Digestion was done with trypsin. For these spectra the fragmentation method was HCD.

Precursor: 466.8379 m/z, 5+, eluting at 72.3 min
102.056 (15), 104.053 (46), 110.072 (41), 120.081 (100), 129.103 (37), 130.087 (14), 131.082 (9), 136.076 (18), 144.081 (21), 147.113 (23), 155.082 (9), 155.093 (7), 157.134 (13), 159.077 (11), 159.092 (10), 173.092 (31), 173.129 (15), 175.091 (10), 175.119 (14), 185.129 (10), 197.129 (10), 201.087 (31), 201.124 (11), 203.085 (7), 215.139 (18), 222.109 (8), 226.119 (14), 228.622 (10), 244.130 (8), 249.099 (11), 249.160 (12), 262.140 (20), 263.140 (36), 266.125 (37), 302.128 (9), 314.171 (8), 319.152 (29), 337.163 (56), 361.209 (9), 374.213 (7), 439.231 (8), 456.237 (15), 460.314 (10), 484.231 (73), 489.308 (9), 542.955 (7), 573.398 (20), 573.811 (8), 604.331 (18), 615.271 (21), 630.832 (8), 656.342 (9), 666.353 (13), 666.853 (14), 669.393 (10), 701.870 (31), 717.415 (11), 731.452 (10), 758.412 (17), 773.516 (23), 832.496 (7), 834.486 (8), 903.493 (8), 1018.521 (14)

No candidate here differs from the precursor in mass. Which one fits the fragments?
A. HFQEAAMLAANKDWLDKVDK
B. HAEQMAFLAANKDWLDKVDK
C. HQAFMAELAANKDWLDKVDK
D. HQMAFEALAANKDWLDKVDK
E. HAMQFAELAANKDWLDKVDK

Option C. In terms of matched b and y ions, the counts are 13 for A, 13 for B, 17 for C, 15 for D and 14 for E.

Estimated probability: 0.99
Peak labels: imm. F at 120.081, b4 at 484.231, b3 at 337.163, imm. M at 104.053, imm. H at 110.072, y1-H2O at 129.103, b2 at 266.125, int. AE-CO at 173.092, y12++ at 701.870, int. AE at 201.087, b3-H2O at 319.152, y1 at 147.113, b5 at 615.271, y2 at 262.140, y5 at 604.331, y13++ at 758.412, imm. E at 102.056, a4 at 456.237, y11++ isotope at 666.853, y8 at 1018.521, y1-NH3 at 130.087, y11++ at 666.353, int. LA-CO at 157.134, b2-NH3 at 249.099, y6 at 717.415, int. LA at 185.129, imm. W at 159.092, int. MA-CO at 175.091, y3 at 361.209, y4 at 489.308, y2-H2O at 244.130, y9++ at 573.811, y10++ at 630.832, int. AEL at 314.171, y7 at 903.493, int. MA at 203.085